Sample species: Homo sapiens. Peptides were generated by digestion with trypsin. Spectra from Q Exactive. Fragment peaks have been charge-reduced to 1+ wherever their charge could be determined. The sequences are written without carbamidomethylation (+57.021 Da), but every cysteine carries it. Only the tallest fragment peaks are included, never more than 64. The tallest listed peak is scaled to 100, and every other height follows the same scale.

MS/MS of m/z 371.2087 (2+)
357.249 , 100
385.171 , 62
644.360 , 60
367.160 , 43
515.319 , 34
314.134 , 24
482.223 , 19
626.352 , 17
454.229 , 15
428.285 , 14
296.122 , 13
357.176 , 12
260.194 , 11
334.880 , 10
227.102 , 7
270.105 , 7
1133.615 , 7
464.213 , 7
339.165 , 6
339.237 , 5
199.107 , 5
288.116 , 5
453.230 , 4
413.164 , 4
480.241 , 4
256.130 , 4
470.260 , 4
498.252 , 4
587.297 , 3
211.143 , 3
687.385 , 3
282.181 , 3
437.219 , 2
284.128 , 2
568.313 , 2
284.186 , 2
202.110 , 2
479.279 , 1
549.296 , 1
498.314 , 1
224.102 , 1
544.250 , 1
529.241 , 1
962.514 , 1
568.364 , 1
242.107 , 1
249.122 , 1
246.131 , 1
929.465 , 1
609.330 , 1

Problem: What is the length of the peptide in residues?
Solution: 7 residues long.

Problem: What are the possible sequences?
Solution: PESAPLK
Confidence: near certain, 99%

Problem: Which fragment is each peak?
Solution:
* 199.107 = a2
* 211.143 = int(PL)
* 227.102 = b2
* 256.130 = int(SAP)
* 260.194 = y2
* 270.105 = int(ESA-H2O)
* 282.181 = int(APL)
* 288.116 = int(ESA)
* 296.122 = b3-H2O
* 314.134 = b3
* 339.237 = y3-H2O
* 357.176 = a4
* 357.249 = y3
* 367.160 = b4-H2O
* 385.171 = b4
* 428.285 = y4
* 454.229 = a5
* 464.213 = b5-H2O
* 482.223 = b5
* 515.319 = y5
* 626.352 = y6-H2O
* 644.360 = y6